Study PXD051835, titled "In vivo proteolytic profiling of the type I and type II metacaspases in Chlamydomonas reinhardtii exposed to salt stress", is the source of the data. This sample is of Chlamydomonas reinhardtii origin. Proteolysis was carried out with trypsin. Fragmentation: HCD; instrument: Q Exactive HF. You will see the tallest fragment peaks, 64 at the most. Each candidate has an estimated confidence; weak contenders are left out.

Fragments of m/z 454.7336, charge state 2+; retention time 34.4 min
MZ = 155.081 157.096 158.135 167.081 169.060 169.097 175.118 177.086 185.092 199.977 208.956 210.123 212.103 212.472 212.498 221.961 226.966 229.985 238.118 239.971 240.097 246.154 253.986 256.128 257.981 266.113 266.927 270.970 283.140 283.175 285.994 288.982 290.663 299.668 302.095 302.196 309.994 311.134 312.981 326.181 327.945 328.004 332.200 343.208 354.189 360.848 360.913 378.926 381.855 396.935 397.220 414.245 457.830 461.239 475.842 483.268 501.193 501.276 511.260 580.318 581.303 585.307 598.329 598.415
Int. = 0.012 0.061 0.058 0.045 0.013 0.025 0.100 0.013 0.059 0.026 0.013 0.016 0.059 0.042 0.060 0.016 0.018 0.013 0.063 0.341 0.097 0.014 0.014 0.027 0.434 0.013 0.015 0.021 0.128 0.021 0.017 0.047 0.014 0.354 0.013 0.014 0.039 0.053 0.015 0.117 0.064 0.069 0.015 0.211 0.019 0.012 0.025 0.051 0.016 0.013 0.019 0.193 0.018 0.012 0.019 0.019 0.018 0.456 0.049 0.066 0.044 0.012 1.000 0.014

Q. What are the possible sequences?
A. [-17.0265]-QGAAPSAPAR - 0.99

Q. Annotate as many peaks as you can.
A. {"157.096": "PS-CO internal", "167.081": "PS-H2O internal", "169.060": "b2", "169.097": "AP internal", "175.118": "y1", "185.092": "PS internal", "212.103": "a3", "238.118": "APS-H2O internal", "240.097": "b3", "246.154": "y2", "256.128": "APS internal", "283.140": "a4", "290.663": "y6-H2O++", "299.668": "y6++", "311.134": "b4", "326.181": "y3-NH3", "343.208": "y3", "397.220": "y4-NH3", "414.245": "y4", "483.268": "y5-H2O", "501.276": "y5", "580.318": "y6-H2O", "581.303": "y6-NH3", "598.329": "y6"}

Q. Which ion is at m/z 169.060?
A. That peak, m/z 169.060, is b2: the first 2 residues (QG), charge 1+.

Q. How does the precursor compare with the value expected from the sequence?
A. m/z calculated: 454.7329. Resulting error: +1.6 ppm.

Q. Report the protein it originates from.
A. Uncharacterized protein (CHLRE_16g678400v5, A0A2K3CV86), residues 77 to 86.

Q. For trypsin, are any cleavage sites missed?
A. No missed cleavages.